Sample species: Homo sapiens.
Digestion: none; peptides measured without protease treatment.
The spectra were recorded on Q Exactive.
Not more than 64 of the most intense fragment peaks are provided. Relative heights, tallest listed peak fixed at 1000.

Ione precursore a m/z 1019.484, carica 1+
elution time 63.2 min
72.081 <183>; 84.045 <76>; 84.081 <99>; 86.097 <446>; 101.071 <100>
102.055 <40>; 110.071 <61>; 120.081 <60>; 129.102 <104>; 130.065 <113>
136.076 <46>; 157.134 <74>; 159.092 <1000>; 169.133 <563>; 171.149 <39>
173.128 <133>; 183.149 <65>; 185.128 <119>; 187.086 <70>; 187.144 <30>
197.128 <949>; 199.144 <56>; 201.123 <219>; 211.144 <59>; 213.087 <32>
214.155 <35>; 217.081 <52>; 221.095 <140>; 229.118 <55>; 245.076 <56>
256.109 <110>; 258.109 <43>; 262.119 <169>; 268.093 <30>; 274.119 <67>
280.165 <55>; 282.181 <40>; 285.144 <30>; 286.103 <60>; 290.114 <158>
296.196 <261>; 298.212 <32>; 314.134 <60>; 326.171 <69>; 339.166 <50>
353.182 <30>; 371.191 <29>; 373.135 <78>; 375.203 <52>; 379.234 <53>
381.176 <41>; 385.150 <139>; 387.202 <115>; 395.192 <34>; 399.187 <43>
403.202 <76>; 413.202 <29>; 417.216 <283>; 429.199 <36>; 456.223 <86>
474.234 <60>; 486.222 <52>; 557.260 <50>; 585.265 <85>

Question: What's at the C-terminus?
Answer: Residue: cysteine (C).

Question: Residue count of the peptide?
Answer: The peptide is 9 residues long.

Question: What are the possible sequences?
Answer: SLWSEPVVC, secure, 98%

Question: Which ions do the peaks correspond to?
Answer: 159.092 immonium W | 86.097 immonium L/I | 417.216 y4 | 296.196 int PVV | 201.123 b2 | 72.081 immonium V | 221.095 y2 | 173.128 a2 | 387.202 b3 | 456.223 b4-H2O | 585.265 b5-H2O | 84.045 immonium E-H2O | 326.171 int EPV | 474.234 b4 | 314.134 int SEP | 102.055 immonium E | 413.202 int SEPV

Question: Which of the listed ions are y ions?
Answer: y2 and y4.